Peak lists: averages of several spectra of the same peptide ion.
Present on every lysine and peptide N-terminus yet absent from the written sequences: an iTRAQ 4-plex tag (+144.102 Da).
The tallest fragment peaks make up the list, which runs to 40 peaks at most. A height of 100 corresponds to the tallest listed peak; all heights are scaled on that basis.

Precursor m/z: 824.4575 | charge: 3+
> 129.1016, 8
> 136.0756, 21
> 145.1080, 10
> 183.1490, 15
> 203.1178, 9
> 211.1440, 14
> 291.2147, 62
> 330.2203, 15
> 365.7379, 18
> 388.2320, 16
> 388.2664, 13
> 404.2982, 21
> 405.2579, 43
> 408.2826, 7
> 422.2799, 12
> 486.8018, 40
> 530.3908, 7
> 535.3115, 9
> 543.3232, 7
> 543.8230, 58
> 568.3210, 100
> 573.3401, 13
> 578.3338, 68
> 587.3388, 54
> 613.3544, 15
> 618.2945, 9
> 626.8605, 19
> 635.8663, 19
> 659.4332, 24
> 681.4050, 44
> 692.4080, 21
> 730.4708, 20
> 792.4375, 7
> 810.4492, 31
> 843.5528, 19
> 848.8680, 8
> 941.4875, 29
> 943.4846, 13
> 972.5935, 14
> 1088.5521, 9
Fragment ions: 291.2147 is y1 +K; 405.2579 is y2 +N; 568.3210 is y3 +Y; 681.4050 is y4 +I; 810.4492 is y5 +E; 941.4875 is y6 +M; 1088.5521 is y7 +F; 530.3908 is b2 +KI; 659.4332 is b3 +E; 330.2203 is b3(2+); 730.4708 is b4 +A; 365.7379 is b4(2+); 843.5528 is b5 +L; 422.2799 is b5(2+); 972.5935 is b6 +E; 486.8018 is b6(2+); 543.8230 is b7(2+) +N; 587.3388 is b8(2+) +S; 635.8663 is b9(2+) +P; 692.4080 is b10(2+) +L; 388.2320 is y2-17; 792.4375 is y5-18; 535.3115 is b7-17(2+); 578.3338 is b8-18(2+); 626.8605 is b9-18(2+); 183.1490 is internal PL-28; 211.1440 is internal PL; 618.2945 is internal PLFME; 136.0756 is Imm-Y; 145.1080 is tag ion
Interpretation: KIEALENSPLFMEIYNK (0.99)
PTMs: only the fixed ones
Formula: C105[13C]9H183N24[15N]3O31S
Calculated monoisotopic mass: 2470.3507 Da
Explained intensity: 88%
Stretches of unproven order: K1-I2

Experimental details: The sample material stems from Plasmodium falciparum. Which fragmentation method? HCD.